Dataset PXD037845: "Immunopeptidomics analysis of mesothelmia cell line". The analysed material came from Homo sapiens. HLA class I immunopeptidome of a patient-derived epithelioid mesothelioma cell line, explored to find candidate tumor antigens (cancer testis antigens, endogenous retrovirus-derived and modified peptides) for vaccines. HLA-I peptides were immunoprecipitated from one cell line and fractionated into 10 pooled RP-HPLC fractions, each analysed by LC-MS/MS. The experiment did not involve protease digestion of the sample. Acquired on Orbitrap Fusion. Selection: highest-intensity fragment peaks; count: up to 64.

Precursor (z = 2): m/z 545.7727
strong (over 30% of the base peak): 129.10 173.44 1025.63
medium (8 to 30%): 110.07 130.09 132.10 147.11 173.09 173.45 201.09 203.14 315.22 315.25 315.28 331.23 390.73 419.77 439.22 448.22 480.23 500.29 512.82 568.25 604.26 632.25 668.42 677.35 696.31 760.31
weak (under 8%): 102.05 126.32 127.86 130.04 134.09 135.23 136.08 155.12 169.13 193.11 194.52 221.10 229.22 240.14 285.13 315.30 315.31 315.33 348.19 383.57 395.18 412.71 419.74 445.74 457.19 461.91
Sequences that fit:
* AEM[Oxidation]HFQKAL (0.99)
Chemical formula: C48H75N13O14S; Calculated mass: 1089.5277 Da; Precursor error: +2.9 ppm; Share of listed intensity explained: 27%; Cleavages seen: 5 of 8; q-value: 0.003; Taxon: Homo sapiens
Assignments:
mz,ion
132.10,y_1
203.14,y_2
331.23,y_3
445.74,y_7^2
201.09,b_2
632.25,b_5
760.31,b_6
480.23,b_8^2
568.25,b_5-CH4SO
696.31,b_6-CH4SO
173.09,a_2
604.26,a_5
102.05,E immonium
110.07,H immonium